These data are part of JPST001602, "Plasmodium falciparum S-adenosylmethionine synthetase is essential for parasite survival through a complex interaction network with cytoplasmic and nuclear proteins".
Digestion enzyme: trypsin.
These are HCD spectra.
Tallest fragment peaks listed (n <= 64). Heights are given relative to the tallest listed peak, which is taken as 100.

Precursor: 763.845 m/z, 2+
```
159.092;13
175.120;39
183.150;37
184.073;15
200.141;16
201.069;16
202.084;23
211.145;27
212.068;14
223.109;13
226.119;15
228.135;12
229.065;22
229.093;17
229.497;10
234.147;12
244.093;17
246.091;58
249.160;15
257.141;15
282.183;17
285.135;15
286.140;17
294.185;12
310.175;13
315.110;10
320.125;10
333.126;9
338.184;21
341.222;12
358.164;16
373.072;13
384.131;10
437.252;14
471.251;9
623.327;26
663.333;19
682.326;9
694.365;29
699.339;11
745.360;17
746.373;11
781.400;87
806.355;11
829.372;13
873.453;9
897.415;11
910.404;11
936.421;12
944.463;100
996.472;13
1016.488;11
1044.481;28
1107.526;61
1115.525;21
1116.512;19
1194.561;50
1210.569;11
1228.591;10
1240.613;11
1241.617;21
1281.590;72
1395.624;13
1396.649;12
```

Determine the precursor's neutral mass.
1525.675 Da, obtained as 2 × (m/z − 1.00728).

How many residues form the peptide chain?
12 residues in total.

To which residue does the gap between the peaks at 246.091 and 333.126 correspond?
The gap comes to 87.035. The residue that fits is serine (S), residue mass 87.032.

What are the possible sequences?
- MNSSYYSAWVYR (confident, 99%)

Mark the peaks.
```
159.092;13 W immonium
175.120;39 y1
183.150;37 ?
184.073;15 internal NS-H2O
200.141;16 ?
201.069;16 ?
202.084;23 internal NS
211.145;27 ?
212.068;14 ?
223.109;13 ?
226.119;15 ?
228.135;12 ?
229.065;22 b2-NH3
229.093;17 ?
229.497;10 ?
234.147;12 ?
244.093;17 ?
246.091;58 b2
249.160;15 ?
257.141;15 ?
282.183;17 ?
285.135;15 ?
286.140;17 ?
294.185;12 ?
310.175;13 ?
315.110;10 b3-H2O
320.125;10 ?
333.126;9 b3
338.184;21 y2
341.222;12 ?
358.164;16 ?
373.072;13 ?
384.131;10 ?
437.252;14 y3
471.251;9 ?
623.327;26 y4
663.333;19 ?
682.326;9 ?
694.365;29 y5
699.339;11 ?
745.360;17 ?
746.373;11 ?
781.400;87 y6
806.355;11 ?
829.372;13 ?
873.453;9 ?
897.415;11 ?
910.404;11 ?
936.421;12 ?
944.463;100 y7
996.472;13 ?
1016.488;11 ?
1044.481;28 ?
1107.526;61 y8
1115.525;21 ?
1116.512;19 ?
1194.561;50 y9
1210.569;11 ?
1228.591;10 ?
1240.613;11 ?
1241.617;21 ?
1281.590;72 y10
1395.624;13 y11
1396.649;12 ?
```